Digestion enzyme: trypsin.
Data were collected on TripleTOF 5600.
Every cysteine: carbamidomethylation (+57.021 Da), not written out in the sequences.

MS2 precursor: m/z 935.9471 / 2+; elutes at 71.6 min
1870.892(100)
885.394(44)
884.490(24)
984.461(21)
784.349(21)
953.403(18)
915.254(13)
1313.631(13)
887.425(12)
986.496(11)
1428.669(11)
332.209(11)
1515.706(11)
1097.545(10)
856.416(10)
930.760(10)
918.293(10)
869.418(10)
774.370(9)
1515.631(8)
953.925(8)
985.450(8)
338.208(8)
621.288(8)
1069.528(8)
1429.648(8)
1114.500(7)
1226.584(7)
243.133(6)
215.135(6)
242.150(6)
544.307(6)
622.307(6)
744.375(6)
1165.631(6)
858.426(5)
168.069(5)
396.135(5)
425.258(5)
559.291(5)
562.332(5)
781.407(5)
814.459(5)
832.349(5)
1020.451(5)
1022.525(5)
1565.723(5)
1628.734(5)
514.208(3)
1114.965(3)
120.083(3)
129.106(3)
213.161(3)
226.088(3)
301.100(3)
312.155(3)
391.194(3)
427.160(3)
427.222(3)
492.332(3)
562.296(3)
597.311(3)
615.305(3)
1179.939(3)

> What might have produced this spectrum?
1. EILSDSELVTYTEESR (prob. 99%)

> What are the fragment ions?
215.14 [a2] | 243.13 [b2] | 338.21 [b3-H2O] | 391.19 [y3] | 621.29 [y5] | 784.35 [y6] | 869.42 [b8-H2O] | 885.39 [y7] | 887.43 [b8] | 984.46 [y8] | 986.50 [b9] | 1069.53 [b10-H2O] | 1097.55 [y9] | 1226.58 [y10] | 1313.63 [y11] | 1428.67 [y12] | 1515.71 [y13] | 1628.73 [y14] | 1870.89 [precursor]

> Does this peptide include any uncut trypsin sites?
Count: 0.